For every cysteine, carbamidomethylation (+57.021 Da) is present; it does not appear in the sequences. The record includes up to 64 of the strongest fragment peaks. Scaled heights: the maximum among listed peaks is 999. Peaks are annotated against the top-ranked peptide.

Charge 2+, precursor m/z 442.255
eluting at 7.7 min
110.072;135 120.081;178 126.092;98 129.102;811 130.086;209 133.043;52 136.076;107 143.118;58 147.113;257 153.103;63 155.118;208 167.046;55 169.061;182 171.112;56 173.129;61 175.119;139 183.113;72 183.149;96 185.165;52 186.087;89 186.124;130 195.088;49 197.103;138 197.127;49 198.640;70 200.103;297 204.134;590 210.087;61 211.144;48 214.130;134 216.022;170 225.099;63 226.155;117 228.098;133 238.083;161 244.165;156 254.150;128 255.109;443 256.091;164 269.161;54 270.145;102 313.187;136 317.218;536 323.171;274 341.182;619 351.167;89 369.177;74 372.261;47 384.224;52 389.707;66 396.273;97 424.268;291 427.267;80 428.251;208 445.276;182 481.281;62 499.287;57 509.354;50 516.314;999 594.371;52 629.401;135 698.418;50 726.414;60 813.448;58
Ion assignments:
147.113 y1 +K
204.134 y2 +G
317.218 y3 +L
445.276 y4 +Q
516.314 y5 +A
629.401 y6 +L
698.418 y7 +S[-18.0106]
186.087 b2 +AN
255.109 b3 +S[-18.0106]
129.102 y1-H2O
130.086 y1-NH3
186.124 y2-H2O
427.267 y4-H2O
428.251 y4-NH3
499.287 y5-NH3
169.061 b2-NH3
238.083 b3-NH3
351.167 b4-NH3
254.150 int S[-18.0106]LA
313.187 int LAQ
Likeliest peptide: ANS[-18.0106]LAQLGK
Confidence in the match: fairly high
Theoretical neutral mass: 882.4923 Da | Share of listed intensity explained: 52% | Organism: Brachypodium distachyon | Observed mass: 882.495 Da | Stretches of unproven order: A1-N2

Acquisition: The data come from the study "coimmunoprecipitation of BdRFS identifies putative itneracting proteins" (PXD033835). organism=Brachypodium distachyon. The digest was prepared with trypsin. Instrument used: Q Exactive HF. Fragmentation used: HCD.